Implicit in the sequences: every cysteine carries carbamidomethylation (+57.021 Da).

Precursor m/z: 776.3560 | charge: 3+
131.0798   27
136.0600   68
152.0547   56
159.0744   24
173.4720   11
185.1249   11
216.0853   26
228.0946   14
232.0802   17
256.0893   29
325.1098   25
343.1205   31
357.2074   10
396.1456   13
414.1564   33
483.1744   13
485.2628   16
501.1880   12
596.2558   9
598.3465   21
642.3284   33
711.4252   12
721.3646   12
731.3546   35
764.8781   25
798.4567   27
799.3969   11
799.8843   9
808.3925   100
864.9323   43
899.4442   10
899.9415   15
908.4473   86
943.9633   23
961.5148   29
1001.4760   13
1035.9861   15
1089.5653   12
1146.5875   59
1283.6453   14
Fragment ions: y(1) (185.12) | y(3) (357.21) | y(4) (485.26) | y(5) (598.35) | y(6) (711.43) | y(7) (798.46) | y(8) (961.51) | y(9) (1089.57) | y(10) (1146.59) | y(11) (1283.65) | y(11)(2+) (642.33) | y(13)(2+) (721.36) | y(14)(2+) (764.88) | y(15)(2+) (808.39) | y(16)(2+) (864.93) | y(17)(2+) (908.45) | y(18)(2+) (943.96) | y(19)(2+) (1001.48) | b(2) (159.07) | y(15)-H2O(2+) (799.40) | y(15)-NH3(2+) (799.88) | y(17)-H2O(2+) (899.44) | y(17)-NH3(2+) (899.94) | y(20)-H3PO4(2+) (1035.99) | b(3)-H3PO4 (228.09) | b(4)-H3PO4 (343.12) | b(5)-H3PO4 (414.16) | b(6)-H3PO4 (501.19) | a(2) (131.08)
Suggested sequence: SAS[Phospho]DASISSGTHGQYSILQTAR[Label:13C(6)15N(4)] (prob. 95%)
Share of listed intensity explained: 71%; Cleavages seen: 18 of 21; Protein's organism: Homo sapiens; Precursor neutral mass: 2326.046 Da; Order not shown by the fragments: S1-A2, G10-T11, T20-A21

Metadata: The specimen is from Homo sapiens. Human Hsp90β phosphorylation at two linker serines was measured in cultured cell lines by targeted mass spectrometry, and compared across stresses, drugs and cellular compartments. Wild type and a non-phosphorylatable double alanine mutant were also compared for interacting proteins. Instrument = Orbitrap Fusion.